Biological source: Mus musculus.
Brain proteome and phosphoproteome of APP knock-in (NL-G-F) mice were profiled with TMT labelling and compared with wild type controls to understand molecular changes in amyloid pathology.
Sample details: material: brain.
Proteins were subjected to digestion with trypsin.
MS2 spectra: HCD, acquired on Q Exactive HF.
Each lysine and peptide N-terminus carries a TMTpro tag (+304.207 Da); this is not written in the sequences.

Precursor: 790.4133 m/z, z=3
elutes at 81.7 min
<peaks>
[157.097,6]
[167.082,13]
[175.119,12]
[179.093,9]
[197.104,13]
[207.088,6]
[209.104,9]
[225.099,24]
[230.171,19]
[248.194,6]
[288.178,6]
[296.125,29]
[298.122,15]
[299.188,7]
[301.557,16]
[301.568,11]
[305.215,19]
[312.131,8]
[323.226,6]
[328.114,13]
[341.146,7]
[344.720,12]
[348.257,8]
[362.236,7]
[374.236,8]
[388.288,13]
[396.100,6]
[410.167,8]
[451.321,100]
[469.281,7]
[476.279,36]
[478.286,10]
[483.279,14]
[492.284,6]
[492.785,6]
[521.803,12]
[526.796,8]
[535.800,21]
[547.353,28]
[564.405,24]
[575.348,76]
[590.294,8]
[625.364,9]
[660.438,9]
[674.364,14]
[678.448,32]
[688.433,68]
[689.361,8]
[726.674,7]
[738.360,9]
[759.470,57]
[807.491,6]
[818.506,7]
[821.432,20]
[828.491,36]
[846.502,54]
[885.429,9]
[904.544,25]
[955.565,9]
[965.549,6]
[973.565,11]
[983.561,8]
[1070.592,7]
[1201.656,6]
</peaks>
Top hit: GNVLASHSPMS[Phospho]PENIK
Confidence in the match: 98%
Mods: phosphorylation on S11
Calculated monoisotopic mass: 2368.2107 Da
Precursor mass error: +3.1 ppm
Backbone bonds with an ion: 13 of 15
From protein: Dedicator of cytokinesis protein 3 (Dock3, Q8CIQ7)
Protein positions: 1645-1660
Taxon: Mus musculus
Observed mass: 2368.218 Da
Residues the ladder does not order: P9-S11
Identified fragments: internal SH-CO = 197.104, internal SH-H2O = 207.088, internal SH = 225.099, intact tag = 305.215, internal SHS = 312.131, internal PEN = 341.146, b1 = 362.236, internal PMS[Phospho] = 396.100, y1 = 451.321, b2 = 476.279, b7-H2O++ = 483.279, b7++ = 492.284, b7++ iso1 = 492.785, b8-H2O++ = 526.796, b8++ = 535.800, a3 = 547.353, y2 = 564.405, b3 = 575.348, y3-H2O = 660.438, y3 = 678.448, b4 = 688.433, b5 = 759.470, y4 = 807.491, a6 = 818.506, b6-H2O = 828.491, b6 = 846.502, y5 = 904.544, a7 = 955.565, b7-H2O = 965.549, y6-H3PO4 = 973.565, b7 = 983.561, b8 = 1070.592, y8-H3PO4 = 1201.656